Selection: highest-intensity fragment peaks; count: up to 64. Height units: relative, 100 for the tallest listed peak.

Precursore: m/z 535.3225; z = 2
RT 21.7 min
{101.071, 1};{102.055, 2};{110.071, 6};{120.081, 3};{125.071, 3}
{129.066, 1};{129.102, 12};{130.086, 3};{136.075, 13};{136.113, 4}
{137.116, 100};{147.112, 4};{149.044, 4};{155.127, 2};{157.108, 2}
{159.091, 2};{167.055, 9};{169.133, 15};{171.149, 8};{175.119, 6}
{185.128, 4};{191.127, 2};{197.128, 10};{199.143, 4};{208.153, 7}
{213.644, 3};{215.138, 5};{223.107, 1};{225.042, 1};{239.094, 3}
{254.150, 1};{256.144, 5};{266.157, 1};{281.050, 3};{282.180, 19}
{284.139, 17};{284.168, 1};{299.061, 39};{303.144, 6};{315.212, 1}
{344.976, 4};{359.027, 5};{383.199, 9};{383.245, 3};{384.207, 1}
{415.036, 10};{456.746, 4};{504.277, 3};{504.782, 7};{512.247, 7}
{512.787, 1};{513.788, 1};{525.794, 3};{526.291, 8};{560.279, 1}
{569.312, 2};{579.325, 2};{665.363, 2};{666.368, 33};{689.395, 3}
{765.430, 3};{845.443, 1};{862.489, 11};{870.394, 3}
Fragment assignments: {"y1 +K[Label:13C(6)15N(2)]": 155.127, "y2 +E": 284.168, "y3 +V": 383.245, "y4 +W": 569.312, "y5 +P": 666.368, "y6 +V": 765.430, "y7 +P": 862.489, "b2 +AK[Label:13C(6)15N(2)]": 208.153, "y1-H2O": 137.116, "y2-H2O": 266.157, "b2-NH3": 191.127, "imm E": 102.055, "imm W": 159.091}
Top hit: AK[Label:13C(6)15N(2)]PVPWVEK[Label:13C(6)15N(2)] [0.90]
Modifications: a heavy SILAC label on K2 and a heavy SILAC label on K9
Elemental formula: C39[13C]12H80N8[15N]4O12
Monoisotopic mass: 1068.6303 Da
Precursor mass error: +0.2 ppm
Bonds covered: 7 of 8
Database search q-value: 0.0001
Protein match: Replication factor C subunit 4 (RFC4, P35249)
Protein's organism: Homo sapiens
Measured neutral mass: 1068.630 Da

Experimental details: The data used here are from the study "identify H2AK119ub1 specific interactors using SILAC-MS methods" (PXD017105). The sample derives from Homo sapiens. Experimental condition: strain: HEK293T; material: nuclear extract pull-down; extract: mononucleosome pull-down, in-gel digest; bait: H2AK119ub1 mononucleosome and unmodified H2A mononucleosome mixed. Peptides were produced with trypsin as the protease. How were the spectra acquired? On Q Exactive, using HCD.